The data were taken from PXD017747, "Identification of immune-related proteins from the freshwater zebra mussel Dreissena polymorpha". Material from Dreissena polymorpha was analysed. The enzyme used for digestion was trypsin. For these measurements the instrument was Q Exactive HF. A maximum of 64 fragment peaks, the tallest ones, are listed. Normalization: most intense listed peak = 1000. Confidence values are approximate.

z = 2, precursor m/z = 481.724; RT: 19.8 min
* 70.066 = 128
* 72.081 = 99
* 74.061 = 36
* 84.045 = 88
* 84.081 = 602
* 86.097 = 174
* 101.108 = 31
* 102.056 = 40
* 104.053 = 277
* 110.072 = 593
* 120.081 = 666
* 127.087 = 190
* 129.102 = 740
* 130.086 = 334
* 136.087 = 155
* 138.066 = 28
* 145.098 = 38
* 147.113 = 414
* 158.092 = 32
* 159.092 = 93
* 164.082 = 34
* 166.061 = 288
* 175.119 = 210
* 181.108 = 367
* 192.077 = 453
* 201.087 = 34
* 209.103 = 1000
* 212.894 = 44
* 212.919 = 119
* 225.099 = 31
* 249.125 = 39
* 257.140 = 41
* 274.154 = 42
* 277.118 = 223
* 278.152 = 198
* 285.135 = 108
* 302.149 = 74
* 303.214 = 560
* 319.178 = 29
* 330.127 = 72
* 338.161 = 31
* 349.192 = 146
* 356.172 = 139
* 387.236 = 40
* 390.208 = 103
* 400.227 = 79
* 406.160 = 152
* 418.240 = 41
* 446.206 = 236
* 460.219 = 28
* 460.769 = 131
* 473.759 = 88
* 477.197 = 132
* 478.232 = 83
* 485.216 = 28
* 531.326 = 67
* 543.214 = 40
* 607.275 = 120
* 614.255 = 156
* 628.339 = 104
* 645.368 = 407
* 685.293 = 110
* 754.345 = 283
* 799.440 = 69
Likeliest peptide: AHFEEMAK
Certainty: 0.70
Precursor neutral mass: 961.433 Da
Identified fragments:
84.045  E-H2O immonium
84.081  K-NH3 immonium
101.108  K immonium
102.056  E immonium
104.053  M immonium
110.072  H immonium
120.081  F immonium
129.102  y1-H2O
130.086  y1-NH3
147.113  y1
181.108  a2
209.103  b2
249.125  int. FE-CO
257.140  int. HF-CO
277.118  int. FE
285.135  int. HF
338.161  b3-H2O
349.192  y3
356.172  b3
406.160  int. FEE
446.206  y7^2
460.219  y4-H2O
478.232  y4
485.216  b4
607.275  y5
614.255  b5
754.345  y6